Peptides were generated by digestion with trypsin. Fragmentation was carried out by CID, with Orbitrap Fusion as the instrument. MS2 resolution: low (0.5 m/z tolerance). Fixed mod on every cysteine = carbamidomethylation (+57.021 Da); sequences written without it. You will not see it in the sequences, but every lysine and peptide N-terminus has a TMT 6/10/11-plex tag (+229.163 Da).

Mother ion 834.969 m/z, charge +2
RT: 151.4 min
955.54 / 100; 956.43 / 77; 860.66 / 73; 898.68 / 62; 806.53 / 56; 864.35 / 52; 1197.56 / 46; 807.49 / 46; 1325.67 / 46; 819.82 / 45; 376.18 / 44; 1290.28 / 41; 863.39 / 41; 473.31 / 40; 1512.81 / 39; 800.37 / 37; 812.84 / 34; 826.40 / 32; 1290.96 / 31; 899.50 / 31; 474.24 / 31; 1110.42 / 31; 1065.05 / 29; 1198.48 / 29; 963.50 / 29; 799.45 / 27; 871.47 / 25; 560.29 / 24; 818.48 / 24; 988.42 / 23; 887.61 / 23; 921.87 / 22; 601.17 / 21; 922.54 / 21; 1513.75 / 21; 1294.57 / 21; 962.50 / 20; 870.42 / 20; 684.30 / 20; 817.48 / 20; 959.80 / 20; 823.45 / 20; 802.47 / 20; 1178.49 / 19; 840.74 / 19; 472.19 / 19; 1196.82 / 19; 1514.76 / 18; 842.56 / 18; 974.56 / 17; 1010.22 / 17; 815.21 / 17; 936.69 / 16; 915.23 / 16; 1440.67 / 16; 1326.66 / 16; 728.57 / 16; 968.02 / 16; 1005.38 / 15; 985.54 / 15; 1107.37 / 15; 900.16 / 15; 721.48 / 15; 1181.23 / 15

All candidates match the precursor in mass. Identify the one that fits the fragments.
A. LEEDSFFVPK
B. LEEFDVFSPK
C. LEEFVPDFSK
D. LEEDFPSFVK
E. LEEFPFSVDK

Selected: B, LEEFDVFSPK. b and y ions matched to peaks: 7 for A, 12 for B, 6 for C, 7 for D and 7 for E.

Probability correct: 0.99
Peaks accounted for: 376.18 is y(1); 472.19 is b(2); 473.31 is y(2); 560.29 is y(3); 601.17 is b(3); 806.53 is y(5); 826.40 is prec-H2O++; 863.39 is b(5); 962.50 is b(6); 1178.49 is b(8)-H2O; 1197.56 is y(8); 1198.48 is y(8) isotope; 1326.66 is y(9)